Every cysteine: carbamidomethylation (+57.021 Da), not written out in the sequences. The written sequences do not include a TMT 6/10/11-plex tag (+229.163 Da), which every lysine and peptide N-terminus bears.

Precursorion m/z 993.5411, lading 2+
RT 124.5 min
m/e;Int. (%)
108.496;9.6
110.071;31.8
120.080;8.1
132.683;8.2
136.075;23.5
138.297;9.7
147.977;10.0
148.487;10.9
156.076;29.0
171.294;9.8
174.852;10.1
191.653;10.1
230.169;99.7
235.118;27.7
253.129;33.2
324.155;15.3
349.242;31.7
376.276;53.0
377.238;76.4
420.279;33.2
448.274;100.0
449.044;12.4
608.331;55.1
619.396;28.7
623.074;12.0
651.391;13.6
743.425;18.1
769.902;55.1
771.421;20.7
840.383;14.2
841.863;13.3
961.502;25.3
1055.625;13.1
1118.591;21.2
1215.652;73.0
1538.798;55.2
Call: FAPPEPPESWSGVK - 90%
Formula: C88[13C]8H142N18[15N]2O25; Calculated monoisotopic mass: 1985.0664 Da; Share of listed intensity explained: 69%; Protein's organism: Felis catus
Fragment annotation: 120.08 F immonium | 230.17 cleaved tag | 324.16 int(PPE) | 349.24 a1 | 376.28 y1 | 377.24 b1 | 420.28 a2 | 448.27 b2 | 608.33 y9^2+ | 619.40 y4 | 743.43 a5 | 769.90 y12^2+ | 771.42 b5 | 1118.59 y8 | 1215.65 y9 | 1538.80 y12

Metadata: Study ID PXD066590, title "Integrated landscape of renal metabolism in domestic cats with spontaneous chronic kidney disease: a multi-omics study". Material from Felis catus was analysed. Cleaved with trypsin. The mass spectrometer used for acquisition was Orbitrap Fusion Lumos.